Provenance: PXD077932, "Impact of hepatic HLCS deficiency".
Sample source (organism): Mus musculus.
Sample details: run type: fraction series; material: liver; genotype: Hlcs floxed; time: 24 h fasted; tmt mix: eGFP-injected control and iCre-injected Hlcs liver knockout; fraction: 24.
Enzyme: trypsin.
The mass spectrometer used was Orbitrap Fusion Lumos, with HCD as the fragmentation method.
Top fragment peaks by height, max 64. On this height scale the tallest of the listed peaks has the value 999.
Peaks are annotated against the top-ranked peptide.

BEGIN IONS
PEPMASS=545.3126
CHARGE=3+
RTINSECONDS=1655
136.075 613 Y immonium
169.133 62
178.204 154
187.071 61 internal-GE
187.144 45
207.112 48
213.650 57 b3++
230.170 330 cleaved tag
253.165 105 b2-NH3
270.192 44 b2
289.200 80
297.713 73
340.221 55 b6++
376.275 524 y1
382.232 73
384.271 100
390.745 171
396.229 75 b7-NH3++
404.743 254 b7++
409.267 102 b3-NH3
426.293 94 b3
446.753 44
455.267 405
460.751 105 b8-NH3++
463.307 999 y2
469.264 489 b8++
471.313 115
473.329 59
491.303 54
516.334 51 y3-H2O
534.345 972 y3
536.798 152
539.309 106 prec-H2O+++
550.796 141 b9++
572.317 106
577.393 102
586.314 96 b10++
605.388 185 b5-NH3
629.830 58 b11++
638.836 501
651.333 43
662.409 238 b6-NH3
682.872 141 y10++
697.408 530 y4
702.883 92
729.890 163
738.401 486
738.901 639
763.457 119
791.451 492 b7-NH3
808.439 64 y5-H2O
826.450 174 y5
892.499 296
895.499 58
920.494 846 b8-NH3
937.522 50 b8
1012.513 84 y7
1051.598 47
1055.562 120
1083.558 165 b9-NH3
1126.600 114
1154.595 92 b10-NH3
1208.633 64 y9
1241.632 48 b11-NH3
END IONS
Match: LRRPVGEEYASK(+229.16) (99%)
Calculated monoisotopic mass: 1632.9150 Da
Precursor error: +0.6 ppm
Share of listed intensity explained: 65%
Cleavages seen: 9 of 11
Protein match: Haloacid dehalogenase-like hydrolase domain-containing protein 3 (Hdhd3, Q9CYW4)
Protein positions: 21-32
Stretches of unproven order: L1-R2, P4-V5